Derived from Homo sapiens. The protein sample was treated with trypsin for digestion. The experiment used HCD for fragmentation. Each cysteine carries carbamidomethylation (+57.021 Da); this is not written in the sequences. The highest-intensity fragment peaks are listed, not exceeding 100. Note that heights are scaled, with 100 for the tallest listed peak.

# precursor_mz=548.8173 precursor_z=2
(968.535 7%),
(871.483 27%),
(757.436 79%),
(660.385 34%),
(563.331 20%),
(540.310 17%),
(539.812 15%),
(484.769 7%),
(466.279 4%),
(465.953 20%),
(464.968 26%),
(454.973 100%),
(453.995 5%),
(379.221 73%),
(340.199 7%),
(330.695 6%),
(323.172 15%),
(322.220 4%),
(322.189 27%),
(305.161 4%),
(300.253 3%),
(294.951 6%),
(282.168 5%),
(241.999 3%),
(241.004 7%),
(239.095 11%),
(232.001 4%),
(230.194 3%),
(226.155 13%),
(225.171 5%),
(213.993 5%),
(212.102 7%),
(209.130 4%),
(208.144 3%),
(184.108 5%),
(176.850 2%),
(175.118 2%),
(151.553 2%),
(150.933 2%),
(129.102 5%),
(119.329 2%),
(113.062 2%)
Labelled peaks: y(1) 175.12; int(PN-CO) 184.11; b(2)-H2O 208.14; b(2)-NH3 209.13; int(PN) 212.10; b(2) 226.16; y(5)(2+) 282.17; b(3)-H2O 322.19; b(3)-NH3 323.17; y(6)(2+) 330.70; b(3) 340.20; y(7)(2+) 379.22; y(4) 466.28; y(9)(2+) 484.77; parent-H2O(2+) 539.81; parent-NH3(2+) 540.31; y(5) 563.33; y(6) 660.39; y(7) 757.44; y(8) 871.48; y(9) 968.54
Sequences that fit:
#1 KPNPPPPPPR | high, 99%
Formula: C51H81N15O12
Monoisotopic mass: 1095.6189 Da
Precursor mass error: +1.0 ppm
Intensity explained: 63%
Bond coverage: 7 of 9
Species: Homo sapiens